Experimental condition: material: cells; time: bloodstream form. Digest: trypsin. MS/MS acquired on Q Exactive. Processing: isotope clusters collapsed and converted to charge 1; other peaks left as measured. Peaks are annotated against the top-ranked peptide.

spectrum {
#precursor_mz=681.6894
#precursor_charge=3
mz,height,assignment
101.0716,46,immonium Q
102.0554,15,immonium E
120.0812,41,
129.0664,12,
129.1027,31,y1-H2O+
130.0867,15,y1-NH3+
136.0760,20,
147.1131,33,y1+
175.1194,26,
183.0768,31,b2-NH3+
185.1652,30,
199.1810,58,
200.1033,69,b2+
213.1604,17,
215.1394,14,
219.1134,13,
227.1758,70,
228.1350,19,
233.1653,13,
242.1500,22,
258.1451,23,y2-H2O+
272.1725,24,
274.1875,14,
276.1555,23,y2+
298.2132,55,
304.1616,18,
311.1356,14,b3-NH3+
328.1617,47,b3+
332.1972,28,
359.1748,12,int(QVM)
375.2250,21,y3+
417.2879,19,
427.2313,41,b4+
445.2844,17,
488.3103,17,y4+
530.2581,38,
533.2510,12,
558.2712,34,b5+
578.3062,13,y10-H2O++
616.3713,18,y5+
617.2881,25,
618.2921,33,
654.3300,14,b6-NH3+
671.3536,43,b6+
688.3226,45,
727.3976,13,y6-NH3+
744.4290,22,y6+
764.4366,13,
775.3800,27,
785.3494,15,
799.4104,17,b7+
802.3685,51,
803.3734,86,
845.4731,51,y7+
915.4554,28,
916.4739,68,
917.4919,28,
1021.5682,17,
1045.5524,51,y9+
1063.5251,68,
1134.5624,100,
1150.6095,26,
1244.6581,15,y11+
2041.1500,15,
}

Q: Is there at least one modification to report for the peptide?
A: The answer is no.

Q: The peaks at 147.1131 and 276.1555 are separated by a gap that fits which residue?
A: The match is glutamate (E): gap 129.0424, residue mass 129.0426.

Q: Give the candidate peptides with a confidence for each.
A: AQQVMLQAQEATQQLVEK, 99%